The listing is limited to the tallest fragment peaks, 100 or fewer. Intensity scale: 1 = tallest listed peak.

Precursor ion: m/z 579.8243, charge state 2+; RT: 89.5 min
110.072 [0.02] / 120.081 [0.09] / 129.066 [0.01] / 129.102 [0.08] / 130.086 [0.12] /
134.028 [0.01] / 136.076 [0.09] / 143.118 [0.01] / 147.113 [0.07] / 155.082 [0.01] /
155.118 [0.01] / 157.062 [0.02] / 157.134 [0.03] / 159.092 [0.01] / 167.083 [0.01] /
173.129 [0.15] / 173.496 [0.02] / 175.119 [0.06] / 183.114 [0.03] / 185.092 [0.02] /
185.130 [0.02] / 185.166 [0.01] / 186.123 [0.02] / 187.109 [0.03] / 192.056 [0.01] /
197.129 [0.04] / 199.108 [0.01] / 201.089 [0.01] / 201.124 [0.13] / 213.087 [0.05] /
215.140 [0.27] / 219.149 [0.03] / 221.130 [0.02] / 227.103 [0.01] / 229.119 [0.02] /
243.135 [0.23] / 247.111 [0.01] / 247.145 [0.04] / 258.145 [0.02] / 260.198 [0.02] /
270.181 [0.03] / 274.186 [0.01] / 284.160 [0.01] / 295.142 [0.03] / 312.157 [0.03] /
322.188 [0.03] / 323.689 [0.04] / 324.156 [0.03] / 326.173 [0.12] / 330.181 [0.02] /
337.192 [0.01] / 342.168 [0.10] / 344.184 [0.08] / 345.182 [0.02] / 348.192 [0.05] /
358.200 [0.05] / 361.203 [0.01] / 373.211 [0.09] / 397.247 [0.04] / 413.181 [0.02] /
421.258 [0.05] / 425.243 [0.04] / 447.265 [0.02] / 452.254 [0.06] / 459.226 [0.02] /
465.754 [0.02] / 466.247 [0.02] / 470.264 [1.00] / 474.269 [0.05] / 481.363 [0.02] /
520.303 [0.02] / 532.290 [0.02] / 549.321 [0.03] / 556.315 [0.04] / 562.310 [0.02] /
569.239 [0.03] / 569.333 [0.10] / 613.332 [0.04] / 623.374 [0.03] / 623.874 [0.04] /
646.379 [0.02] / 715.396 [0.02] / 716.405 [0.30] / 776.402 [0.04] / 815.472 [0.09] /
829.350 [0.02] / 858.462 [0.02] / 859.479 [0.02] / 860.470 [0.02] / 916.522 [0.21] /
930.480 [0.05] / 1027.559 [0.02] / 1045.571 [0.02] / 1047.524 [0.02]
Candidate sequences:
  LETVFVPPEK, almost certain
Modified residues: none
Molecular formula: C55H87N11O16
Precursor mass error: +0.7 ppm
Matched intensity: 68%
Cleavages seen: 8 of 9
Source protein: Uveal autoantigen with coiled-coil domains and ankyrin repeats (UACA, Q9BZF9)
Annotated peaks:
* 120.08 = imm. F
* 129.10 = y1-H2O
* 130.09 = y1-NH3
* 147.11 = y1
* 173.13 = internal-TV-CO
* 183.11 = internal-TV-H2O
* 197.13 = internal-VP
* 199.11 = internal-PE-CO
* 201.12 = internal-TV
* 215.14 = a2
* 219.15 = internal-VF-CO
* 227.10 = internal-PE
* 243.14 = b2
* 247.15 = internal-VF
* 258.15 = y2-H2O
* 324.16 = internal-PPE
* 326.17 = b3-H2O
* 330.18 = internal-TVF-H2O
* 344.18 = b3
* 348.19 = internal-TVF
* 373.21 = y3
* 425.24 = b4-H2O
* 447.27 = internal-TVFV
* 452.25 = y4-H2O
* 470.26 = y4
* 569.33 = y5
* 716.41 = y6
* 815.47 = y7
* 916.52 = y8
* 1027.56 = y9-H2O
* 1045.57 = y9

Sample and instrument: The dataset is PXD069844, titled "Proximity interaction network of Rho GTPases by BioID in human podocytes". Source organism: Homo sapiens. Sample conditions: material: immortalized podocytes, streptavidin pulldown; treatment: BioID bait Rac1; genotype: wild type. Protein digestion was performed with trypsin. Spectrometer: Orbitrap Fusion.